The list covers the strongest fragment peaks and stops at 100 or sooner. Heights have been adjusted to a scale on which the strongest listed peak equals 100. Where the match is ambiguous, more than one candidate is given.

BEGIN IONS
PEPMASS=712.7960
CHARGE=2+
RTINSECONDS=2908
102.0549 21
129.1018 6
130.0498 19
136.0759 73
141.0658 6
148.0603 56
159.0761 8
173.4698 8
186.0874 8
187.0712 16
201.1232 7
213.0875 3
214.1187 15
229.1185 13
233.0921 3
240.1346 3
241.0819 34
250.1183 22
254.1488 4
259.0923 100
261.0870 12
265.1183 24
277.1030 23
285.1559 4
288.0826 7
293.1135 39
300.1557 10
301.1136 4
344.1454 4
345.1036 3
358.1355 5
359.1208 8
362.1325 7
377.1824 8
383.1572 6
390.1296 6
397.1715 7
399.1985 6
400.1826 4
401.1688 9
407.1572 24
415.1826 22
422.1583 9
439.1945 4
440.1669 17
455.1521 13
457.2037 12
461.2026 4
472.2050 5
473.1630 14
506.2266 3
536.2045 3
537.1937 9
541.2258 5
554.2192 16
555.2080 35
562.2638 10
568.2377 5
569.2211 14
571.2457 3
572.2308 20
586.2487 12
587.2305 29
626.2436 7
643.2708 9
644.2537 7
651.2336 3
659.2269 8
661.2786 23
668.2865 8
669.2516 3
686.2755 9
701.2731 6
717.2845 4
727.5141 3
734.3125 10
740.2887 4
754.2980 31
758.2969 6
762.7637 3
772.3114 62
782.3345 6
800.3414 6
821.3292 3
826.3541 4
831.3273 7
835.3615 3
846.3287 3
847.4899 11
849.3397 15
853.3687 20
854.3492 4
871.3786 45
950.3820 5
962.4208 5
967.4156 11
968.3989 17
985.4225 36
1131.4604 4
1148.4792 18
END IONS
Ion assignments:
immonium E: 102.0549
y1-18: 130.0498
immonium Y: 136.0759
y1: 148.0603
a2: 159.0761
GQ internal: 186.0874
b2: 187.0712
DI-28 internal: 201.1232
VN internal: 214.1187
DI internal: 229.1185
y2-18: 259.0923
YE-28 internal: 265.1183
y2: 277.1030
GQV internal: 285.1559
DGD internal: 288.0826
YE internal: 293.1135
b3: 300.1557
DGQ internal: 301.1136
DID internal: 344.1454
DGDG internal: 345.1036
GDGQ internal: 358.1355
VNY internal: 377.1824
b4-18: 397.1715
GQVN internal: 399.1985
DGQV internal: 400.1826
DIDG internal: 401.1688
NYE internal: 407.1572
b4: 415.1826
y3-18: 422.1583
y3: 440.1669
b5: 472.2050
VNYE internal: 506.2266
y4-18: 536.2045
b6-18: 569.2211
b6: 587.2305
b7-18: 626.2436
b7: 644.2537
b8-18: 754.2980
b8: 772.3114
y7-17: 821.3292
b9-18: 853.3687
b9-17: 854.3492
b9: 871.3786
b10-18: 967.4156
b10-17: 968.3989
b10: 985.4225
b11-17: 1131.4604
b11: 1148.4792
ID: ADIDGDGQVNYEE
Conf.: near certain, 99%
PTMs: none
Elemental formula: C58H85N15O27
Error: +2.5 ppm
Intensity explained: 66%
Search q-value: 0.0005
Protein match: Calmodulin-1 (CALM1, P0DP23)
Protein positions: 129-141
Organism: Homo sapiens
Precursor neutral mass: 1423.577 Da
Residues whose order the peaks leave open: A1-D2

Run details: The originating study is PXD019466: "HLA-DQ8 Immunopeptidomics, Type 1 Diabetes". Sample species: Homo sapiens. Sample conditions: material: B lymphoblastoid cells (EBV-transformed), HLA-DQ8 immunopurified peptides; extract: anti-HLA-DQ immunoaffinity, acid elution. The samples were not digested with a protease. The measurements were made on Orbitrap Fusion.